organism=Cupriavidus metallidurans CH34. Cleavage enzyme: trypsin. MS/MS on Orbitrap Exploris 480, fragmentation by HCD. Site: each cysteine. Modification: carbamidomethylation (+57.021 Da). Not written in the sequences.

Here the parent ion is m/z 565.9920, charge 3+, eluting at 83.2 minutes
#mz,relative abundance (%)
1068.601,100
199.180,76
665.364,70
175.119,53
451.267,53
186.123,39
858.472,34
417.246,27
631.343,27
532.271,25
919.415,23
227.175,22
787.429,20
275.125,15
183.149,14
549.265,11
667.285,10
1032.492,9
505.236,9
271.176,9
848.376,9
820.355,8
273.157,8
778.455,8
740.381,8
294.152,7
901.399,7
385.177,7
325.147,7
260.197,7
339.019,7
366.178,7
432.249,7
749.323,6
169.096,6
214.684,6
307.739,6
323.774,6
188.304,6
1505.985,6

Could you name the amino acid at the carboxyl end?
Arginine, R.

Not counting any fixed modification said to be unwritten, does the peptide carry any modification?
Yes, namely deamidation on Q15.

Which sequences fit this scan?
LLESGKPIAGVVDLQ[+0.9840]R, firm, 98%

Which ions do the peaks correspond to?
1068.601 is y10; 199.180 is a2; 175.119 is y1; 186.123 is internal GK; 858.472 is y8; 417.246 is y3; 631.343 is y5; 532.271 is y4; 227.175 is b2; 787.429 is y7; 273.157 is internal SGK